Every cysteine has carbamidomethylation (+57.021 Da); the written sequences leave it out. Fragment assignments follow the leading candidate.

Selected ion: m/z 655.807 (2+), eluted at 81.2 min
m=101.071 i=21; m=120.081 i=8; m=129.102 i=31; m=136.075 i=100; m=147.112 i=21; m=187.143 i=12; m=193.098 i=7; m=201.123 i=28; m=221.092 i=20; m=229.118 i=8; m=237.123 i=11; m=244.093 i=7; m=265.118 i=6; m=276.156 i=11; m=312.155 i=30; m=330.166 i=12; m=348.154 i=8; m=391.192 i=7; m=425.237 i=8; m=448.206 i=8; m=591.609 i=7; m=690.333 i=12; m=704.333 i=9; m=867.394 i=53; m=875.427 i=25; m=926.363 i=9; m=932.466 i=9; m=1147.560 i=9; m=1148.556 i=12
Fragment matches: 147.112 y1+; 276.156 y2+; 448.206 y4+; 690.333 y6+; 932.466 y8+; 1147.560 y11+; 221.092 b2+; 129.102 y1-H2O+; 193.098 a2+; 136.075 immonium Y; 1148.556 y11+ iso1
Interpretation: YGGTEIEIGDEK (0.99)
Chemical formula: C56H87N13O23 | Theoretical neutral mass: 1309.6038 Da | Bond coverage: 7 of 11 | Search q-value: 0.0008 | Source protein: Uncharacterized protein (THAPSDRAFT_29506, B8C9U7) | Location: 80-91

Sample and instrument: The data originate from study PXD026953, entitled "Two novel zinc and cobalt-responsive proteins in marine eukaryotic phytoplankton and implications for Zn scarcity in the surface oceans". The digestion used trypsin. Acquisition was done on Q Exactive.